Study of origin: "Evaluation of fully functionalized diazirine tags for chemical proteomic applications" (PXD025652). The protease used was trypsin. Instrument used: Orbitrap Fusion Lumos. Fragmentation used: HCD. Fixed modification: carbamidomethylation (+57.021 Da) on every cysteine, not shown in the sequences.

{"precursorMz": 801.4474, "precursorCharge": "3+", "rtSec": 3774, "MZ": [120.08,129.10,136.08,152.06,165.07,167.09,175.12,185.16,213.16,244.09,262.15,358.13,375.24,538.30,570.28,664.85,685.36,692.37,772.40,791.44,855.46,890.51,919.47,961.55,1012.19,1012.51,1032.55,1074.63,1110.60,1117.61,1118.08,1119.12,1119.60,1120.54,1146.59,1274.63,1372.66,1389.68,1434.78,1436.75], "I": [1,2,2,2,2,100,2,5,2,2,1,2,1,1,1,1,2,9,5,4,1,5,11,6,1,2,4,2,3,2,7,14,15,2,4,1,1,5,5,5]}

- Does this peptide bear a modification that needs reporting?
  Yes. What should be reported: oxidation on M14.

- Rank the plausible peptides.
  ELKDAGAGLLAAAM[Oxidation]IAVVPGYISR
Conf.: probable, 90%

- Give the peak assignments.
  136.08 (immonium Y) | 175.12 (y1) | 262.15 (y2) | 375.24 (y3) | 538.30 (y4) | 664.85 (b14^2+) | 692.37 (y6) | 791.44 (y7) | 855.46 (b9) | 890.51 (y8) | 961.55 (y9) | 1074.63 (y10) | 1434.78 (y14)

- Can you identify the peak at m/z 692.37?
  m/z 692.37 = y6; the last 6 residues (PGYISR), charge 1+.